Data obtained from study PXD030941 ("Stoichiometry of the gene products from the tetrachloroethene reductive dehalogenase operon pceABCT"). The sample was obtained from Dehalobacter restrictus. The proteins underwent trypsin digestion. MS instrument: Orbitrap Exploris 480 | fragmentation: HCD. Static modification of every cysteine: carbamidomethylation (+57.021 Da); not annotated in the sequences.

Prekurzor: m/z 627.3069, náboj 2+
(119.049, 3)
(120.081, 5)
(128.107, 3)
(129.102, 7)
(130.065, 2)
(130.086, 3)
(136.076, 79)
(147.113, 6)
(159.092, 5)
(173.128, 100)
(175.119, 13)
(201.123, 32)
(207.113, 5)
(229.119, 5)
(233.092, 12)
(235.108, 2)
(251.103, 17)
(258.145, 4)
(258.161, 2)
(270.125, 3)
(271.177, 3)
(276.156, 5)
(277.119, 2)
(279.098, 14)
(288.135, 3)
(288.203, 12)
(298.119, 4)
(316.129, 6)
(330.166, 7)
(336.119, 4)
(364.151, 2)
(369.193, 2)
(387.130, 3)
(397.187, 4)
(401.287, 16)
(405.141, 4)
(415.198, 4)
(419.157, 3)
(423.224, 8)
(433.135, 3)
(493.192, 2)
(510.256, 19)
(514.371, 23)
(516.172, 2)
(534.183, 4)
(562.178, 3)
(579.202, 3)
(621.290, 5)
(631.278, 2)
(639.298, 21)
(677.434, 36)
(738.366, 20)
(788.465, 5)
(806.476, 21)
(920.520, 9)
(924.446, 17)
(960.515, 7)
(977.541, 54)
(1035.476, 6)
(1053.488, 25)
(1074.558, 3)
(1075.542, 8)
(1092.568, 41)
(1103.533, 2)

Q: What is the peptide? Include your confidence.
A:
- TVEWVESFEK (prob. 99%)

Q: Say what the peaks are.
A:
y1: 147.11
y2: 276.16
y3: 423.22
y4: 510.26
y5: 639.30
y6: 738.37
y7: 924.45
y8: 1053.49
b2: 201.12
b3: 330.17
y1-H2O: 129.10
y1-NH3: 130.09
y2-H2O: 258.15
y5-H2O: 621.29
y8-H2O: 1035.48
a2: 173.13
internal ESF: 364.15
internal VEW-H2O: 397.19
internal VEW: 415.20
internal ESFE: 493.19
immonium F: 120.08
immonium W: 159.09

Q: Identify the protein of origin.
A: N5-carboxyaminoimidazole ribonucleotide mutase (purE, A0A857DFQ2), residues 45 to 54.

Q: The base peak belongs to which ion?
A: That peak, m/z 173.128, is a2: the first 2 residues (TV), charge 1+, minus CO.

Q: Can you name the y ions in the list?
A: y1, y2, y3, y4, y5, y6, y7 and y8.